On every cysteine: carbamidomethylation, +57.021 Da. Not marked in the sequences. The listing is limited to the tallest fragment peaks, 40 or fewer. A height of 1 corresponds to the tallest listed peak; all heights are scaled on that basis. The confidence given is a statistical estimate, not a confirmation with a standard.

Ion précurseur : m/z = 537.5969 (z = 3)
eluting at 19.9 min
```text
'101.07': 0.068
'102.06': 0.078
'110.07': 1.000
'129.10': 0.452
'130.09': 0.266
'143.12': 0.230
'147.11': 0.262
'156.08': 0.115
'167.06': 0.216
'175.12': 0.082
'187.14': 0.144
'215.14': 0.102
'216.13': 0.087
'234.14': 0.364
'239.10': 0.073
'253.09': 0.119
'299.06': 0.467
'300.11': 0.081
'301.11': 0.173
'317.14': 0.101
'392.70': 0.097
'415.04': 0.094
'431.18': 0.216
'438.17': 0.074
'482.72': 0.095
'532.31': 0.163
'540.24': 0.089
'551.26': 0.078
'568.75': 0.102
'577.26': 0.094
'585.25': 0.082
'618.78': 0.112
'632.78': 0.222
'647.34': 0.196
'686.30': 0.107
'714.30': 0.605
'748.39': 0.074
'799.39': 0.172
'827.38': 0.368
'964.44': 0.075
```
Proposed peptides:
#1 CRNPGELHN(deam)GQISK (0.99)
Formula: C65H107N23O23S
Monoisotopic mass: 1609.7631 Da
Precursor mass error: +3.6 ppm
Source protein: Complement component 4 binding protein alpha (C4BPA, A0A3Q2HVB6)
Protein's organism: Equus caballus
Neutral mass: 1609.769 Da
Peak identities:
101.07 imm(Q)
102.06 imm(E)
110.07 imm(H)
129.10 y1-18
130.09 y1-17
147.11 y1
216.13 y2-18
234.14 y2
253.09 internal HN(deam)
300.11 b2-17
301.11 internal N(deam)GQ
317.14 b2
392.70 y7^2
431.18 b3
438.17 internal HN(deam)GQ
482.72 b8^2
532.31 y5
540.24 b9^2
568.75 b10^2
585.25 b5
632.78 b11^2
647.34 y6
686.30 a6
714.30 b6
799.39 a7
827.38 b7
964.44 b8

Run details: Sample origin: Equus caballus. Conditions of this sample: material: synovial fluid; extract: native (no depletion). Proteolysis: trypsin. Data were collected on Q Exactive.